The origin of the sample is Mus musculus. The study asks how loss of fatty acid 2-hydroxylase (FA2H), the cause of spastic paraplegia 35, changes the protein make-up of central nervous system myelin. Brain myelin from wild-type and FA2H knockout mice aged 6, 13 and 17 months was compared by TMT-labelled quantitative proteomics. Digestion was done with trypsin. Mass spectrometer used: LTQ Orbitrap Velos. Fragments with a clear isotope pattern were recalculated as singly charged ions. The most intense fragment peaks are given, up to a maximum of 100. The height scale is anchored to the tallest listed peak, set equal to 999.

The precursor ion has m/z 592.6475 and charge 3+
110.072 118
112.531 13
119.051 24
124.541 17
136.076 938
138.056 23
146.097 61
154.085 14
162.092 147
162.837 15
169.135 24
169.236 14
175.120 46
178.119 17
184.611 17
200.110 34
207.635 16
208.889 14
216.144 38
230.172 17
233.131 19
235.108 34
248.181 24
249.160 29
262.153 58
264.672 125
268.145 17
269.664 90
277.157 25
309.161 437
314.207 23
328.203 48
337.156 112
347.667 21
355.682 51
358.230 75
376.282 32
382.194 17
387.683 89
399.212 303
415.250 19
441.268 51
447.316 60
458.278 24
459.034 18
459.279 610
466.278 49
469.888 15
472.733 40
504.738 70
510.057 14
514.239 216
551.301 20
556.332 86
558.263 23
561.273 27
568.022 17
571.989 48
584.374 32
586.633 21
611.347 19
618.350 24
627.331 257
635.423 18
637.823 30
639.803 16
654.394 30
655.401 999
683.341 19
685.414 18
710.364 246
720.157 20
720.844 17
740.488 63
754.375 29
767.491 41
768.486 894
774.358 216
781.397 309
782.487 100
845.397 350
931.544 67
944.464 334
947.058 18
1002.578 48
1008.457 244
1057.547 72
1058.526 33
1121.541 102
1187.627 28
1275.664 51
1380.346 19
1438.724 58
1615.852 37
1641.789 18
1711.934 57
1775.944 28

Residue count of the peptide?
Length: 13 residues.

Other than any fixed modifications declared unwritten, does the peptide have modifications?
Yes, report a TMT 6/10/11-plex tag on the N-terminus and oxidation on M8.

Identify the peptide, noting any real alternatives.
(+229.16)-QTPVLYAM(+15.99)LDHSR - 99%

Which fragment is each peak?
175.12	y1
262.15	y2
399.21	y3
200.11	y3^2+
514.24	y4
774.36	y6
387.68	y6^2+
845.40	y7
1008.46	y8
504.74	y8^2+
1121.54	y9
561.27	y9^2+
358.23	b1
459.28	b2
556.33	b3
655.40	b4
768.49	b5
931.54	b6
1002.58	b7
710.36	y6-CH4SO
355.68	y6-CH4SO^2+
781.40	y7-CH4SO
944.46	y8-CH4SO
472.73	y8-CH4SO^2+
1057.55	y9-CH4SO
441.27	b2-H2O
740.49	a5
1775.94	p
235.11	int. YA
249.16	int. LY-CO
277.16	int. LY
110.07	imm. H
136.08	imm. Y
230.17	tag ion

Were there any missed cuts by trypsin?
Zero missed sites.

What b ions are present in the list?
b1, b2, b3, b4, b5, b6 and b7.

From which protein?
Myelin protein P0 (Mpz, P27573), residues 215 to 227.

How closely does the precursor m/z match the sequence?
The m/z calculates to 592.6486, so the error is -1.8 ppm.